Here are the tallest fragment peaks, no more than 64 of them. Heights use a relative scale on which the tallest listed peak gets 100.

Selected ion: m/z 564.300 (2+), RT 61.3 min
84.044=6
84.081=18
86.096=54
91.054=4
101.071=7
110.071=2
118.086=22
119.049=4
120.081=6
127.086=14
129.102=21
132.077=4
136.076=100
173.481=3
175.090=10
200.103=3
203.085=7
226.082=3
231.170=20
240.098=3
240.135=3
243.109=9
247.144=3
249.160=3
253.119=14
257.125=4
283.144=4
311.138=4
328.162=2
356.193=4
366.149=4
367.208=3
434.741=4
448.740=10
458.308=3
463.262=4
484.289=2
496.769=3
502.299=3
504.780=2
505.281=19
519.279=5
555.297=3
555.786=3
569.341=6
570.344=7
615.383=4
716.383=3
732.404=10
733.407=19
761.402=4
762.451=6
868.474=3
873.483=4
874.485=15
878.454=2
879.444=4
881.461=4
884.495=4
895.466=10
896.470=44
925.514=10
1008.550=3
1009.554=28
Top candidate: AMYFIQQKV (0.99)
Elemental formula: C53H82N12O13S; Calculated mass: 1126.5845 Da; Cleavages seen: 5 of 8; Source protein: Epidermal growth factor receptor substrate 15-like 1 (EPS15L1, Q9UBC2); Protein's organism: Homo sapiens; Stretches of unproven order: A1-M2, Q6-K8
Peak identities: 84.04 immonium Q-NH3, 84.08 immonium K-NH3, 86.10 immonium L/I, 101.07 immonium Q, 118.09 y1, 120.08 immonium F, 136.08 immonium Y, 175.09 a2, 203.09 b2, 366.15 b3, 463.26 y7 2+, 484.29 y4-H2O, 502.30 y4, 555.30 precursor-H2O 2+, 555.79 precursor-NH3 2+, 615.38 y5, 762.45 y6, 925.51 y7
Probable co-eluting peptide: KLAQQYYLV (2+, m/z 563.32): 231.17 y2, 569.34 b5, 732.40 b6, 895.47 b7, 1008.55 b8

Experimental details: Sample from Homo sapiens. Sample details: run type: fraction series; strain: SK-N-MC expressing HLA-A*02:01; material: cells; health: Ewing sarcoma; treatment: interferon gamma; dose: 100 IU/mL; time: 24 h; extract: HLA class I peptides (bb7.2 immunoprecipitation); fraction: 1. The analysis was done without digesting the sample with a protease. Mass spectrometer: Orbitrap Fusion. Fragmentation method: HCD.